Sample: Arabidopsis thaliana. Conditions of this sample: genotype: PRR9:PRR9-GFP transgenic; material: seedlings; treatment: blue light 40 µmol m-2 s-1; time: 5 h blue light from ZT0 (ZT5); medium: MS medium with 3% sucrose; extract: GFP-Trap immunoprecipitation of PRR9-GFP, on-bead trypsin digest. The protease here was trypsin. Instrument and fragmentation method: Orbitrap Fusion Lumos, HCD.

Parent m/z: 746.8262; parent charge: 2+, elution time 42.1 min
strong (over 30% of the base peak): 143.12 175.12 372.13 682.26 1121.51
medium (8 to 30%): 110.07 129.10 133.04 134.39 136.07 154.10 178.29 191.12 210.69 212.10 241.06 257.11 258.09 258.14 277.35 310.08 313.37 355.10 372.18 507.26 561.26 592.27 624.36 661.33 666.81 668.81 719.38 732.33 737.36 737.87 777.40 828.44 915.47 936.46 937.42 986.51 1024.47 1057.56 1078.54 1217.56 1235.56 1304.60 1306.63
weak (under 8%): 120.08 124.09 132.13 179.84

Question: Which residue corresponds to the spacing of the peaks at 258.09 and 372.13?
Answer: They sit 114.04 apart, and that matches asparagine (N) (residue mass 114.04).

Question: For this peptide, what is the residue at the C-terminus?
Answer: It is arginine (R).

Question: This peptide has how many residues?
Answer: 13 residues.

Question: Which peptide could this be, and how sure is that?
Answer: C[+57.0215]PNPSC[+57.0215]GNVNFAR - 99%

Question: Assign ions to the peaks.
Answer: Imm-F (120.08), a1 (133.04), y1 (175.12), int. PN (212.10), b2 (258.09), b3-NH3 (355.10), b3 (372.13), y4 (507.26), y10^2+ (561.26), y12^2+ (666.81), y7 (777.40), y8 (937.42), y9 (1024.47), y10 (1121.51), y11-H2O (1217.56), y11 (1235.56)

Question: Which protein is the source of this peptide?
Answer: Transcription initiation factor TFIID subunit 15b (TAF15B, Q94KD0), residues 90 to 102.

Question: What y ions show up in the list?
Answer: y1, y4, y7, y8, y9, y10, y11 and y12.

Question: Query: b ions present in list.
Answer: b2 and b3.